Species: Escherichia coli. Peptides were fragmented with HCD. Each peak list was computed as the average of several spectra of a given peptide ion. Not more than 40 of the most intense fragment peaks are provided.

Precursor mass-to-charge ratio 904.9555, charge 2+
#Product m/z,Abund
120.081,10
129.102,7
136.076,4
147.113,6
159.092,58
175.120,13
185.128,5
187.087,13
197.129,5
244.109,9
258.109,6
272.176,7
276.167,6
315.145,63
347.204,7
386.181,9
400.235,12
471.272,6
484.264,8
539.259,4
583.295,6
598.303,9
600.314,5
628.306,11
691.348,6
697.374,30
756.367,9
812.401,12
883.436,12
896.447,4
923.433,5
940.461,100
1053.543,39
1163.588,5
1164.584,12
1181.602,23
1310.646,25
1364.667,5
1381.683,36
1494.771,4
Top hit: AGWIAEQIGADVNHATR - 0.99
Mods: none; Theoretical neutral mass: 1807.8965 Da; Share of listed intensity explained: 85%; Bonds covered: 14 of 16; Protein: Glycine--tRNA ligase beta subunit (glyS, P00961); Location: 372-388
Assignments: y9 940.46, b3 315.15, immonium W 159.09, y10 1053.54, y13 1381.68, y6 697.37, y12 1310.65, y11 1181.60, y1 175.12, y7 812.40, y8 883.44, y11-NH3 1164.58, b6 628.31, b7 756.37, y5 598.30, GW internal 244.11, y4 484.26, y3 347.20, EQ internal 258.11, y13²⁺ 691.35, y2 276.17, a6 600.31, y9-NH3 923.43, y13-NH3 1364.67, y11-H2O 1163.59, IA internal 185.13, y14 1494.77, precursor-NH3²⁺ 896.45